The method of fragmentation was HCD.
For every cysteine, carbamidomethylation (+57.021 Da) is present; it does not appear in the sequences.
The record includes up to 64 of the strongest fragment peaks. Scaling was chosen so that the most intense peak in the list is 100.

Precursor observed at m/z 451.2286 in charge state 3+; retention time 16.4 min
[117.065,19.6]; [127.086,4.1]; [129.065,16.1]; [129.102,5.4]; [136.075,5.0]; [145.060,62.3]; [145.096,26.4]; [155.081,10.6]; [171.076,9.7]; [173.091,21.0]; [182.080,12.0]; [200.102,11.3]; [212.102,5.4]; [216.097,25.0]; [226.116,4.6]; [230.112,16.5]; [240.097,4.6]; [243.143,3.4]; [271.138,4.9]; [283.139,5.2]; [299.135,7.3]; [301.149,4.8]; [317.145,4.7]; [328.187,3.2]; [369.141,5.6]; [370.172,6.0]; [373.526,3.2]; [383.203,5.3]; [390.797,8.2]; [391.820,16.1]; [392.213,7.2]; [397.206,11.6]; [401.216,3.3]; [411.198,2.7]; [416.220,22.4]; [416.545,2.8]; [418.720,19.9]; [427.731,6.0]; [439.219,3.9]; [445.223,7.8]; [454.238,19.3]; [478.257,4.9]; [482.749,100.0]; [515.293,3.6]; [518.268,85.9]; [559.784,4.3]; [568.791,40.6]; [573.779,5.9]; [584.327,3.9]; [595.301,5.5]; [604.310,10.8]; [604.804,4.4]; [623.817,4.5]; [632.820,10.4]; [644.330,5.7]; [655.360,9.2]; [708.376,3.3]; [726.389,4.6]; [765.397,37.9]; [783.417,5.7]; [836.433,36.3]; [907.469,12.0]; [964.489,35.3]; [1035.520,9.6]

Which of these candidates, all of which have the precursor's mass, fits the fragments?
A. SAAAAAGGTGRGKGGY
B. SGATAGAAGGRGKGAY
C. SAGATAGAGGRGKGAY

It's B: SGATAGAAGGRGKGAY. Ion matches (b and y): 4 for A, 18 for B and 11 for C.

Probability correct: 0.99
Interpreted peaks:
ion	m/z
a2	117.065
internal GA	129.065
imm. Y	136.075
b2	145.060
internal AT-28	145.096
internal AT-18	155.081
internal AT	173.091
y1	182.080
internal AGA	200.102
internal GAT-18	212.102
b3	216.097
internal GAT	230.112
internal GKG	243.143
internal AGAA	271.138
b4-18	299.135
internal GATA	301.149
b4	317.145
b5-18	370.172
y8(2+)	383.203
y9(2+)	418.720
precursor-18(3+)	445.223
y10(2+)	454.238
y11(2+)	482.749
y12(2+)	518.268
y13-18(2+)	559.784
y13(2+)	568.791
y14-18(2+)	595.301
y14(2+)	604.310
y15-18(2+)	623.817
y15(2+)	632.820
y7	708.376
y8	765.397
y9	836.433
y10	907.469
y11	964.489
y12	1035.520